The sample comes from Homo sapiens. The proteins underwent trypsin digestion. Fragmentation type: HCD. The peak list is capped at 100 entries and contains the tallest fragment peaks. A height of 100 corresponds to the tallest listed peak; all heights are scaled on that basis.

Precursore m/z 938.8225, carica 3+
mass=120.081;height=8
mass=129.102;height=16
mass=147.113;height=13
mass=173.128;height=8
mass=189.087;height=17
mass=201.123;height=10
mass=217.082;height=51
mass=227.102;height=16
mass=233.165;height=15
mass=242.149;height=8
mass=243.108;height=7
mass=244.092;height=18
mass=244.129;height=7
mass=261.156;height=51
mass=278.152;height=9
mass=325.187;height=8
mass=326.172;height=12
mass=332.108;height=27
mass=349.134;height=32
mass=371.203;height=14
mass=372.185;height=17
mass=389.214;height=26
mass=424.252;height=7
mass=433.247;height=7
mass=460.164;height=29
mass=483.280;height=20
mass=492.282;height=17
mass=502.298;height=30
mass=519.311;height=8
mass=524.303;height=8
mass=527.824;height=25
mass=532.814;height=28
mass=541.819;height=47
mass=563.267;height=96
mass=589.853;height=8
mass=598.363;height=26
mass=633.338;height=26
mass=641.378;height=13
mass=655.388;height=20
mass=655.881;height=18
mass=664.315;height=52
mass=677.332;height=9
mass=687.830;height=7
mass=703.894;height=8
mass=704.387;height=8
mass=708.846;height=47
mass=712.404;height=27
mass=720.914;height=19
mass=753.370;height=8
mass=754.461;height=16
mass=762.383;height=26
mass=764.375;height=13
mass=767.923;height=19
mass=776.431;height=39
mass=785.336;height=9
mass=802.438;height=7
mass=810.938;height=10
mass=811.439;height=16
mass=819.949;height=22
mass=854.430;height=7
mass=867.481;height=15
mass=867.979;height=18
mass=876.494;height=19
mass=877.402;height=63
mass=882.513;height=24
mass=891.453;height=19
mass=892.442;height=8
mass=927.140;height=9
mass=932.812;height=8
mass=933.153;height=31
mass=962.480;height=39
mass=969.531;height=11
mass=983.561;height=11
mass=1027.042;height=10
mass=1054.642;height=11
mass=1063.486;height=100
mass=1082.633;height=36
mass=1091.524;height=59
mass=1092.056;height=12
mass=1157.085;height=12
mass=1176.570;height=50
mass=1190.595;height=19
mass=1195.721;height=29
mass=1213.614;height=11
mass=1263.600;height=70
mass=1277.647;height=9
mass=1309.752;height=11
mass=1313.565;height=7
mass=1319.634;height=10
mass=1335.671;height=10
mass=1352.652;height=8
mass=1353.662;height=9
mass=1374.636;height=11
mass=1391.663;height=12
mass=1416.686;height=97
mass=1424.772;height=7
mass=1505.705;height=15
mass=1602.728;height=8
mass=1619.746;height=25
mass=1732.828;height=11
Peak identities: y(1) +K at 147.113, y(2) +N at 261.156, y(3) +Q at 389.214, y(4) +L at 502.298, y(5) +M at 633.338, y(6) +E at 762.383, y(7) +D at 877.402, y(8) +W at 1063.486, y(9) +L at 1176.570, y(10) +S at 1263.600, y(11) +Q at 1391.663, y(12) +N at 1505.705, y(13) +N at 1619.746, y(14) +I at 1732.828, b(5) at 641.378, b(6) +L at 754.461, b(7) +Q at 882.513, b(8) +T at 983.561, b(8)++ at 492.282, b(9) +V at 1082.633, b(9)++ at 541.819, b(10) +I at 1195.721, b(10)++ at 598.363, b(11) +N at 1309.752, b(11)++ at 655.388, b(12)++ +N at 712.404, b(13)++ +Q at 776.431, b(14)++ +S at 819.949, b(15)++ +L at 876.494, b(16)++ +W at 969.531, b(17)++ +D at 1027.042, b(19)++ +EM at 1157.085, b(20)++ +L at 1213.614, b(21)++ +Q at 1277.647, y(1)-H2O at 129.102, y(2)-NH3 at 244.129, y(3)-H2O at 371.203, y(3)-NH3 at 372.185, y(11)-NH3 at 1374.636, y(11)-NH3++ at 687.830, y(13)-NH3 at 1602.728, b(7)-NH3++ at 433.247, b(8)-H2O++ at 483.280, b(9)-H2O++ at 532.814, b(10)-NH3++ at 589.853, b(12)-NH3++ at 703.894, b(13)-NH3++ at 767.923, b(14)-H2O++ at 810.938, b(14)-NH3++ at 811.439, b(15)-H2O++ at 867.481, b(15)-NH3++ at 867.979, a(9) at 1054.642, precursor-H2O+++ at 932.812, precursor-NH3+++ at 933.153, int(TV-CO) at 173.128, int(TV) at 201.123, int(QL) at 242.149, int(NQ) at 243.108
Sequences that fit: {"KREVQLQTVINNQSLWDEMLQNK": "confident"}
Mods: none
Formula: C121H200N36O39S
Calculated monoisotopic mass: 2813.4494 Da
Source protein: Thioredoxin domain-containing protein 3 (NME8, Q8N427)
Protein positions: 5-27
Protein's organism: Homo sapiens
Neutral mass: 2813.446 Da